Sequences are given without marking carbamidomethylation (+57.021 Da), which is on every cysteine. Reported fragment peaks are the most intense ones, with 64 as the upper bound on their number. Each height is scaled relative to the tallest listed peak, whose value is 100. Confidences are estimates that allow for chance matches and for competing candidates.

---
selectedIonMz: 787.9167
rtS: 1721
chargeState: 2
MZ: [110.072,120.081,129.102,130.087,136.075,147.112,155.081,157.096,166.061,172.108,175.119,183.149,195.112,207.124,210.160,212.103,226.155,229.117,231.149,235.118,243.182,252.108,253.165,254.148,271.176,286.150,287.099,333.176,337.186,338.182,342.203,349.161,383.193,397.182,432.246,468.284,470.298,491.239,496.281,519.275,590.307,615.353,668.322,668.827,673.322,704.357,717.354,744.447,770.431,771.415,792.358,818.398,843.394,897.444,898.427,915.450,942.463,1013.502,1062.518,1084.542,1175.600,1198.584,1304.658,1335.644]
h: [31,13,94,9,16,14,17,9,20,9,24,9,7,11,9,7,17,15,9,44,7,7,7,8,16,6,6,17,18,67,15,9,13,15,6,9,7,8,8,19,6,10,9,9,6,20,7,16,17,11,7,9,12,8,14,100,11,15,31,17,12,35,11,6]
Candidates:
* [+43.0058]-KVELFPNGQSVGEK - 0.90
Monoisotopic mass: 1573.8100 Da
Bonds covered: 11 of 13
Measured neutral mass: 1573.819 Da
Interpreted peaks:
imm F	120.081
y1-H2O	129.102
y1-NH3	130.087
y1	147.112
b1	172.108
a2	243.182
b2-H2O	253.165
b2-NH3	254.148
b2	271.176
y3	333.176
int VEL	342.203
b3-NH3	383.193
int PNGQ	397.182
y4	432.246
y5	519.275
y7	704.357
y8	818.398
y9-H2O	897.444
y9-NH3	898.427
y9	915.450
y10	1062.518
y11	1175.600

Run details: Sample source (organism): Homo sapiens. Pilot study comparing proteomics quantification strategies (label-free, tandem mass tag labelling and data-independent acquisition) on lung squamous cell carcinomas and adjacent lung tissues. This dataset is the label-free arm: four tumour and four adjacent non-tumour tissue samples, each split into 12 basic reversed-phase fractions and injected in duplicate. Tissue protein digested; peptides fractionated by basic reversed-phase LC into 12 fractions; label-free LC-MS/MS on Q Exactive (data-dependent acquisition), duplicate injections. Recorded for this sample: material: lung tissue; clinical group: adjacent non-tumor lung; method: label-free LC-MS/MS, Q Exactive, basic reversed-phase fractionation; fraction: bRPLC fraction 01. Digestion enzyme: trypsin. Fragmented by HCD.